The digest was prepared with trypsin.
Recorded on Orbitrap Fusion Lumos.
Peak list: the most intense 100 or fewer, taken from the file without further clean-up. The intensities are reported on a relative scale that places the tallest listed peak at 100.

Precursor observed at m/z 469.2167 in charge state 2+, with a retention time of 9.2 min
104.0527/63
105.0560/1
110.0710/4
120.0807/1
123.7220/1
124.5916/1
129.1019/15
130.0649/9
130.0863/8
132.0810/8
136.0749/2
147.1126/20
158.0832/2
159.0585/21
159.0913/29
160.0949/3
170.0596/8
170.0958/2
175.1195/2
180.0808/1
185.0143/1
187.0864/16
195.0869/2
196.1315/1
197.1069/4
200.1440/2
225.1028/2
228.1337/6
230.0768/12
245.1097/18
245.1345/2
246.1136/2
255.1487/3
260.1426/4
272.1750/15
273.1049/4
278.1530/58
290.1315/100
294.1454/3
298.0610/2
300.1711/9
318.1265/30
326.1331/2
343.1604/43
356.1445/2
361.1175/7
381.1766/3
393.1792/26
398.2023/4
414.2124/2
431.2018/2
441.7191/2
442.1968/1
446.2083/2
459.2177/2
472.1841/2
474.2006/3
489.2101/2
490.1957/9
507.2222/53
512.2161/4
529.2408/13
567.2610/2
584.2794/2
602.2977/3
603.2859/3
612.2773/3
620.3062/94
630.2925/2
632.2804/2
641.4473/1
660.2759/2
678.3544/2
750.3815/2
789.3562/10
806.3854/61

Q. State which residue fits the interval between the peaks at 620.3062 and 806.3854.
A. The distance between the peaks is 186.0792, which fits the residue mass of tryptophan (W), 186.0793.

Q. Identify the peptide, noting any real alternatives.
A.
#1 MWINDMK (secure, 99%)

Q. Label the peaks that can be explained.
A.
y1 +K: 147.1126
y2 +M: 278.1530
y3 +D: 393.1792
y4 +N: 507.2222
y5 +I: 620.3062
y6 +W: 806.3854
b2 +MW: 318.1265
b5 +IND: 660.2759
y1-H2O: 129.1019
y1-NH3: 130.0863
y2-H2O: 260.1426
y4-H2O: 489.2101
y4-NH3: 490.1957
y4-H2O^2: 245.1097
y5-H2O: 602.2977
y6-NH3: 789.3562
a2: 290.1315
a5: 632.2804
int. IN: 228.1337
int. ND: 230.0768
int. WI-CO: 272.1750
int. WI: 300.1711
int. IND: 343.1604
int. NDM: 361.1175
int. WIN: 414.2124
int. INDM: 474.2006
int. WIND: 529.2408
M immonium: 104.0527
W immonium: 159.0913
M immonium 13C: 105.0560
W immonium 13C: 160.0949